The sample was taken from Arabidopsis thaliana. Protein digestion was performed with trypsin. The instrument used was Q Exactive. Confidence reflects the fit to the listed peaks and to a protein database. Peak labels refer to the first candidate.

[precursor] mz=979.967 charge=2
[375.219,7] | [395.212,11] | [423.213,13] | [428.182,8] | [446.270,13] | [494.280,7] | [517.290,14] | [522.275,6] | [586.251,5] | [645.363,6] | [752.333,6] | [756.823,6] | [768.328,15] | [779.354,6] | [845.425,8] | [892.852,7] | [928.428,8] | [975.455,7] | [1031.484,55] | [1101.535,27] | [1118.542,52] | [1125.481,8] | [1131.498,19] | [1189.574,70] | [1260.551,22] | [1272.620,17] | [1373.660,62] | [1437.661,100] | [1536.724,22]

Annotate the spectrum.
y14 = 1437.661, y12 = 1189.574, y14-64 = 1373.660, y10 = 1031.484, y11 = 1118.542, y15 = 1536.724, y13-64 = 1272.620, y5 = 517.290, y4 = 446.270, y8 = 845.425, b9 = 928.428, a5 = 494.280, y3 = 375.219, y6 = 645.363, b7-18 = 752.333, b5 = 522.275

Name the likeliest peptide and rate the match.
1. GFAFVTM[Oxidation]ASGEEAQAAIDK (almost certain, 99%)

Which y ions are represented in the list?
y3, y4, y5, y6, y8, y10, y11, y12, y14 and y15.